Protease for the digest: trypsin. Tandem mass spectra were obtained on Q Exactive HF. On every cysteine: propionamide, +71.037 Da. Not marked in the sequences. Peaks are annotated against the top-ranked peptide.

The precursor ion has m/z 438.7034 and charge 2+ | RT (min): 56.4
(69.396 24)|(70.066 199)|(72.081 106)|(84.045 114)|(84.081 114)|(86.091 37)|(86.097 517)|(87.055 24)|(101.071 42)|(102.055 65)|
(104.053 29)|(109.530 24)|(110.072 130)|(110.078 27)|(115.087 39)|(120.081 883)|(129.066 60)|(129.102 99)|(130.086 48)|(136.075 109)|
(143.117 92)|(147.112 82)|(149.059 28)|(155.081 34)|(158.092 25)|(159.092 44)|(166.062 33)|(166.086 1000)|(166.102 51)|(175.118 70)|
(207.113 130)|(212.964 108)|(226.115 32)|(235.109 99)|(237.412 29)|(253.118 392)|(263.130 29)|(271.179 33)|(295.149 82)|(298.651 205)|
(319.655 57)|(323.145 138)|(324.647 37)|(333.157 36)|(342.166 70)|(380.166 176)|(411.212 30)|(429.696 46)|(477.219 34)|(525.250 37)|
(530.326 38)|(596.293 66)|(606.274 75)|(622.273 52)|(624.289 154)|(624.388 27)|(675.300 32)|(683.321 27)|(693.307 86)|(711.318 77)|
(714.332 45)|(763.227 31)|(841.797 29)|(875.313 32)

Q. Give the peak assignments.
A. 166.086 -> y1+ | 253.118 -> y2+ | 129.066 -> b2+ | 323.145 -> b4+ | 380.166 -> b5+ | 477.219 -> b6+ | 624.289 -> b7+ | 711.318 -> b8+ | 235.109 -> y2-H2O+ | 606.274 -> b7-H2O+ | 693.307 -> b8-H2O+ | 101.071 -> a2+ | 158.092 -> a3+ | 295.149 -> a4+ | 596.293 -> a7+ | 683.321 -> a8+ | 429.696 -> p-H2O++ | 155.081 -> internal-GP | 70.066 -> Imm-P | 110.072 -> Imm-H | 120.081 -> Imm-F

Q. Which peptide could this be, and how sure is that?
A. {"AGGHGPFSF": "99%"}

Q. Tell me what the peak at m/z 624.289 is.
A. The peak at m/z 624.289 is the ion b7+, which here means the first 7 residues (AGGHGPF), charge 1+.

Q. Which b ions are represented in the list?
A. b2, b4, b5, b6, b7 and b8.

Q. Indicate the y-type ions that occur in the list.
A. y1 and y2.